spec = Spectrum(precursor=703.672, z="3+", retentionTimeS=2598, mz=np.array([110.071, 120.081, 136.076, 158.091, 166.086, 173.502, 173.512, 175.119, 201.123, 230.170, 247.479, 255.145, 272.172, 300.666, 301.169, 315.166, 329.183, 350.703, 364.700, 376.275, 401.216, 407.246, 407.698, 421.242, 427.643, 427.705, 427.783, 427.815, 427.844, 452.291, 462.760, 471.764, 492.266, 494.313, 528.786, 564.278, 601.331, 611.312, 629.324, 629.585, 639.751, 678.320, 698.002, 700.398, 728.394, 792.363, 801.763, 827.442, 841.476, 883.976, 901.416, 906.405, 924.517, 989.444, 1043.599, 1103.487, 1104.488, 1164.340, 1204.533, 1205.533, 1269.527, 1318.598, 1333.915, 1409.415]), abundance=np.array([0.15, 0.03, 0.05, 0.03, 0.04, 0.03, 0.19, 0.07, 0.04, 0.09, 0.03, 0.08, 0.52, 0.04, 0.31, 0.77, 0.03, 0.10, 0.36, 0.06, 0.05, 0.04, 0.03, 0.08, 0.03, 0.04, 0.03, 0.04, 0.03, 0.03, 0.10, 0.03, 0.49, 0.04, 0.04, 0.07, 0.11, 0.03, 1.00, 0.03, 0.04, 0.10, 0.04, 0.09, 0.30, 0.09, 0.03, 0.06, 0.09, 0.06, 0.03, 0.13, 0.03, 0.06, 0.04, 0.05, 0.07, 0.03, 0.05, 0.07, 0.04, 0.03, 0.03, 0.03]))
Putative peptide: [TMT6plex]-FDHVITNM[Oxidation]NNNYEPR
Conf.: 0.99
PTMs: a TMT 6/10/11-plex tag on the N-terminus and oxidation on M8
Molecular formula: C88[13C]4H138N25[15N]O29S
Share of listed intensity explained: 77%
Bond coverage: 13 of 14
Protein: Complement C1q subcomponent subunit B (C1QB, P02746)
Residues: 142-156
Annotation:
m/z 175.119: y1
m/z 272.172: y2
m/z 401.216: y3
m/z 564.278: y4
m/z 678.320: y5
m/z 792.363: y6
m/z 906.405: y7
m/z 492.266: b2
m/z 629.324: b3
m/z 315.166: b3++
m/z 728.394: b4
m/z 364.700: b4++
m/z 841.476: b5
m/z 421.242: b5++
m/z 471.764: b6++
m/z 528.786: b7++
m/z 158.091: y1-NH3
m/z 255.145: y2-NH3
m/z 989.444: y8-CH4SO
m/z 1103.487: y9-CH4SO
m/z 1204.533: y10-CH4SO
m/z 611.312: b3-H2O
m/z 924.517: b6-H2O
m/z 462.760: b6-H2O++
m/z 601.331: a3
m/z 700.398: a4
m/z 698.002: precursor-NH3+++
m/z 329.183: int(ITN)
m/z 110.071: imm(H)
m/z 120.081: imm(F)
m/z 136.076: imm(Y)
m/z 230.170: intact tag
m/z 1104.488: y9-CH4SO isotope
m/z 1205.533: y10-CH4SO isotope

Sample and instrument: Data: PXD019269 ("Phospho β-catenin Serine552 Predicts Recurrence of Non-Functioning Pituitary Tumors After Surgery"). The sample was sourced from Homo sapiens. Conditions of this sample: material: pituitary tumour tissue; clinical group: non-functioning pituitary tumour; extract: TiO2 phosphopeptide enrichment; tmt channels: non-invasive/non-recurrent (126), invasive (127, 129), recurrent (130); fraction: bRPLC fraction 8. Protease: trypsin. Spectra from LTQ Orbitrap, fragmentation method HCD.